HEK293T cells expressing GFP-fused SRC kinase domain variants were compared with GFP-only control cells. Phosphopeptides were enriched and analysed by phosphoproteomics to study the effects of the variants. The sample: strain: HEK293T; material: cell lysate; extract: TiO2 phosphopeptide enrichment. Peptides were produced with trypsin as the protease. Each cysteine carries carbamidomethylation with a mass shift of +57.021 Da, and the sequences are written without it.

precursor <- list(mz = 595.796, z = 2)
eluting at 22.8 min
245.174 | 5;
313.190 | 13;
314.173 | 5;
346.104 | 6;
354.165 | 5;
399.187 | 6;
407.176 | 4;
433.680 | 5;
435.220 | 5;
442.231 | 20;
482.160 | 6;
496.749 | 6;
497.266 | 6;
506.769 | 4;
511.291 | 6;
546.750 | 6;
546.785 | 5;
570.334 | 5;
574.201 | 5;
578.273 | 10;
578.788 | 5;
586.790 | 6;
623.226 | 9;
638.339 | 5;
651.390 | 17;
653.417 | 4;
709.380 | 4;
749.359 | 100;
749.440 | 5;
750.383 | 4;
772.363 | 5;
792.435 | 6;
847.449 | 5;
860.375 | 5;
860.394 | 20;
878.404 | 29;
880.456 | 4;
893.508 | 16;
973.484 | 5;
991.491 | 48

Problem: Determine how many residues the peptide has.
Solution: 11 residues.

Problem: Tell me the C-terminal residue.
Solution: Residue: lysine (K).

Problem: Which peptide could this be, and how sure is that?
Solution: AQLEPVAS[+79.9663]PAK
Match probability: 0.99
Not ruled out: nothing close

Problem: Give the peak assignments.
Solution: 749.359 [y7]; 878.404 [y8]; 991.491 [y9]; 313.190 [b3]; 442.231 [b4]; 709.380 [b7]; 651.390 [y7-98]; 860.394 [y8-18]; 893.508 [y9-98]; 973.484 [y9-18]; 511.291 [y10-98^2]; 586.790 [p-18^2]

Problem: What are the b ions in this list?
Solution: b3, b4 and b7.

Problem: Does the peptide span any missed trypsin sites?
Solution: Count: 0.

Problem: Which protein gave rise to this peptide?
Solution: Plectin (PLEC, Q15149), residues 1428 to 1438.

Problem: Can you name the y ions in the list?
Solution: y7, y8 and y9.